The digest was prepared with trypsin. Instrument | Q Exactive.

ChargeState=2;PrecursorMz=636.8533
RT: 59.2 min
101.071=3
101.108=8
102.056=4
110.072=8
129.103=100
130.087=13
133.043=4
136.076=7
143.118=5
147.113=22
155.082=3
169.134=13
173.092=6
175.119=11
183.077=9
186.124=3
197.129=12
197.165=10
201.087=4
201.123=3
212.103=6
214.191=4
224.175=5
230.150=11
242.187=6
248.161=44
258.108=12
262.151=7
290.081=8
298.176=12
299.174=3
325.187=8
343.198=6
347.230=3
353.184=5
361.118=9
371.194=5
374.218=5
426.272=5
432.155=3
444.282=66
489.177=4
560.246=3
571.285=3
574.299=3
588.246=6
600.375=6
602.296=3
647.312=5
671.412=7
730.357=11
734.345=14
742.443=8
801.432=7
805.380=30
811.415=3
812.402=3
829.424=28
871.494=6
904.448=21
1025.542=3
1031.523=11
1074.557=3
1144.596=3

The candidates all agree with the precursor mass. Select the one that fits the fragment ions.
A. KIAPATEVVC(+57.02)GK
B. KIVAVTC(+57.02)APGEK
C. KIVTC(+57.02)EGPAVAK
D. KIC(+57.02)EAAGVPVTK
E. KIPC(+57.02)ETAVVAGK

Answer: D
Tally of matched b and y ions: 4 for A, 4 for B, 4 for C, 15 for D and 4 for E.

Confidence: 99%
Explained peaks: y1-H2O at 129.103 | y4 at 444.282 | y2 at 248.161 | b8 at 829.424 | y1 at 147.113 | int VP-CO at 169.134 | y1-NH3 at 130.087 | int PVT at 298.176 | int VP at 197.129 | y10 at 1031.523 | b7 at 730.357 | y2-H2O at 230.150 | int C(+57.02)EA at 361.118 | int EA-H2O at 183.077 | a1 at 101.108 | int AGVP at 325.187 | int C(+57.02)E at 290.081 | y8 at 742.443 | a8 at 801.432 | y7 at 671.412 | y6 at 600.375 | b2 at 242.187 | y9 at 871.494 | int EA-CO at 173.092 | y4-H2O at 426.272 | b2-H2O at 224.175 | a3 at 374.218 | int EA at 201.087 | a2 at 214.191 | imm. C(cam) at 133.043 | imm. E at 102.056 | y3 at 347.230 | b8-H2O at 811.415 | y11 at 1144.596 | int C(+57.02)EAA at 432.155 | int AAGV at 299.174 | b10 at 1025.542 | b5 at 602.296 | b8-NH3 at 812.402 | int VT at 201.123 | a5 at 574.299